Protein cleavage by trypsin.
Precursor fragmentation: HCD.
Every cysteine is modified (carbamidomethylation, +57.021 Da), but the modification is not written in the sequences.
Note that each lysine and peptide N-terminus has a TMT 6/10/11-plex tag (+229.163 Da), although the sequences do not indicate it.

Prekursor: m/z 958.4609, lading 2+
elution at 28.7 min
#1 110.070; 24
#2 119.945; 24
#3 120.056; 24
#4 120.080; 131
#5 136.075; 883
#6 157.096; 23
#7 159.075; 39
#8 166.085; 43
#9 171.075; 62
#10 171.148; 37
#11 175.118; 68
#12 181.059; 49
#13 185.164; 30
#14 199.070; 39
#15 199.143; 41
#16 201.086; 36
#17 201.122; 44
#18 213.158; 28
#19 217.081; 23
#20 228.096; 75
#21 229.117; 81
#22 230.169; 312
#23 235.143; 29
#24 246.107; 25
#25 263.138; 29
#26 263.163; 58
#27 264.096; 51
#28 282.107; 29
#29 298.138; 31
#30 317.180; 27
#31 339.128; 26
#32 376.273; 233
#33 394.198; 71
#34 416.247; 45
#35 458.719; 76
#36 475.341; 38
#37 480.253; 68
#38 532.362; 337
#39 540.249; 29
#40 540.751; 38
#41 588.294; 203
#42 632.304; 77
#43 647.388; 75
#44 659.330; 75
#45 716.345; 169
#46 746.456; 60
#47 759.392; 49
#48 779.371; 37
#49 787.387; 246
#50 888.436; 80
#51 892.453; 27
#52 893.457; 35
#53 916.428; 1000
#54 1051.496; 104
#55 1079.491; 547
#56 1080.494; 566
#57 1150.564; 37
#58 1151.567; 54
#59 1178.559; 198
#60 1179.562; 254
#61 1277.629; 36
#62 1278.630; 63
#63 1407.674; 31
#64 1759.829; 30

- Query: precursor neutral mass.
  By the relation M = (m/z − 1.00728) × 2, M is 1914.907 Da.

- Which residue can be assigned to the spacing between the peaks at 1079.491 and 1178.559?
  The match is valine (V): gap 99.068, residue mass 99.068.

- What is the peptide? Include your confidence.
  {"WGDAGAEYVVESTGVF": "99%"}

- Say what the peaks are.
    120.080 immonium F
  136.075 immonium Y
  157.096 internal-GV
  159.075 internal-TG
  166.085 y1
  171.148 internal-VV-CO
  199.070 internal-ES-H2O
  199.143 internal-VV
  201.086 internal-AE
  201.122 internal-VE-CO
  217.081 internal-ES
  228.096 internal-STG-H2O
  229.117 internal-VE
  230.169 tag ion
  235.143 internal-YV-CO
  246.107 internal-STG
  263.138 internal-YV
  416.247 b1
  588.294 b3
  659.330 b4
  716.345 b5
  759.392 a6
  787.387 b6
  888.436 a7
  916.428 b7
  1051.496 a8
  1079.491 b8
  1080.494 b8 iso1
  1150.564 a9
  1178.559 b9
  1179.562 b9 iso1
  1277.629 b10

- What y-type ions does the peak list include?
  y1.

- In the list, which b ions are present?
  b1, b3, b4, b5, b6, b7, b8, b9 and b10.